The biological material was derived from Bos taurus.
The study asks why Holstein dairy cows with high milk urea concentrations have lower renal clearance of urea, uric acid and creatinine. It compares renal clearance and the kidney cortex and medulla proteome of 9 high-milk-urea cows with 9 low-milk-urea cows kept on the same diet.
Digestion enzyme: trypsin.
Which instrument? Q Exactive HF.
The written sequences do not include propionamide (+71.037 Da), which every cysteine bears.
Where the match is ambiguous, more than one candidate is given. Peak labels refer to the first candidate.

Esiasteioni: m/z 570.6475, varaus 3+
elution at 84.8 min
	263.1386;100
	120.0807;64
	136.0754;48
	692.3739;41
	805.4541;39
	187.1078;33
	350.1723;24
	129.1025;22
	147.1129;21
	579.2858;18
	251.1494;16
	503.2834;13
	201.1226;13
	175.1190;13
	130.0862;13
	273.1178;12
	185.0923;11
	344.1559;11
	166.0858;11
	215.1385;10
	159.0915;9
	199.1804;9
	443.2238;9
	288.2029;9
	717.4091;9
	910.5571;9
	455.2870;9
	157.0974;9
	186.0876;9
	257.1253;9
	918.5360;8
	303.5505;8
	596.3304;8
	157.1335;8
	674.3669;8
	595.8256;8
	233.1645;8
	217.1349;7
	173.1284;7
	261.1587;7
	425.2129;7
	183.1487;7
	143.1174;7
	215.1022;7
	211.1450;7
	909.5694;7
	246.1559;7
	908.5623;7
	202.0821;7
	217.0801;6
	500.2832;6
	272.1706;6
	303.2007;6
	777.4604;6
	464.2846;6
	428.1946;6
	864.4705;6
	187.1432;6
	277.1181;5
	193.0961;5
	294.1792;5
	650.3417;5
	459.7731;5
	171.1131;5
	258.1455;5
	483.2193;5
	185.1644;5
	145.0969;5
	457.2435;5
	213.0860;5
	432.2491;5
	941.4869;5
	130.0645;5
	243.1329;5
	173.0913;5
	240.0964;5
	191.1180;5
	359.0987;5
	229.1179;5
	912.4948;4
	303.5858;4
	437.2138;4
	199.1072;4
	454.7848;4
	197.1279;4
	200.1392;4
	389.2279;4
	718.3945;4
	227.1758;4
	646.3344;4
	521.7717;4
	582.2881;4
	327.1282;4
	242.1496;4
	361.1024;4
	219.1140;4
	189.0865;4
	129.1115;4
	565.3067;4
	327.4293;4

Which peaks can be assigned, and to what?
166.0858 = y1, 263.1386 = y2, 350.1723 = y3, 251.1494 = b2, 579.2858 = b6, 692.3739 = b7, 805.4541 = b8, 918.5360 = b9, 459.7731 = b9^2, 503.2834 = b10^2, 595.8256 = b12^2, 674.3669 = b7-H2O, 777.4604 = a8, 242.1496 = int AAV, 257.1253 = int NAA, 258.1455 = int AVS, 273.1178 = int SNA, 344.1559 = int SNAA, 455.2870 = int DILI, 120.0807 = F immonium, 596.3304 = b12^2 isotope

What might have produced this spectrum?
1) LHGGVDILISNAAVSPF 99%